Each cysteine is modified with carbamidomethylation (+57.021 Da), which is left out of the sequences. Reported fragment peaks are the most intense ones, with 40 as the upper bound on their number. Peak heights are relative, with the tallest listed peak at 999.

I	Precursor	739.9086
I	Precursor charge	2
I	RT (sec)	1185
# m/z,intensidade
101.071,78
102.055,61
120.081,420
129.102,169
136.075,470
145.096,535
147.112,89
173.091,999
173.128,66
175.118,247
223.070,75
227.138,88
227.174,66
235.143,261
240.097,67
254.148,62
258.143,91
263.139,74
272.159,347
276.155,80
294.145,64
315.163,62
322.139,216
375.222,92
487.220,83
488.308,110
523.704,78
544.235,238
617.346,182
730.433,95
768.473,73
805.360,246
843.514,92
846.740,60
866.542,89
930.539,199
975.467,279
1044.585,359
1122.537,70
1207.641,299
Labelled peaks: {"y1": 147.11, "y2": 276.16, "y3": 375.22, "y4": 488.31, "y5": 617.35, "y6": 730.43, "y7": 843.51, "y8": 930.54, "y9": 1044.59, "y10": 1207.64, "b2": 173.09, "b3": 272.16, "y1-H2O": 129.10, "y2-H2O": 258.14, "b3-H2O": 254.15, "a2": 145.10, "internal-LI": 227.17, "internal-VY-CO": 235.14, "internal-VY": 263.14, "internal-NSL": 315.16, "immonium E": 102.06, "immonium Y": 136.08}
Likeliest peptide: TAVYNSLIELVEK
Confidence: 99%
Mass error: -0.1 ppm
Share of listed intensity explained: 65%
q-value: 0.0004
Source protein: Dual specificity protein kinase shkD (shkD, Q54U31)
Neutral mass: 1477.803 Da

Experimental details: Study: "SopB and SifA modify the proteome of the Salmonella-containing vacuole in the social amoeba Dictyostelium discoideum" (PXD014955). Species listed for the study: Dictyostelium discoideum and Salmonella enterica subsp. enterica serovar Typhimurium str. 14028S. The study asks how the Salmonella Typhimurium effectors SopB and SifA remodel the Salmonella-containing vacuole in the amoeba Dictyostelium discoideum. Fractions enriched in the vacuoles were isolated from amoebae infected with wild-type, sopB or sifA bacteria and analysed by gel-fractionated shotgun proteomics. Conditions of this sample: fraction: gel slice 3. Proteins were digested with trypsin. The measurements used Q Exactive as the mass spectrometer and HCD for fragmentation.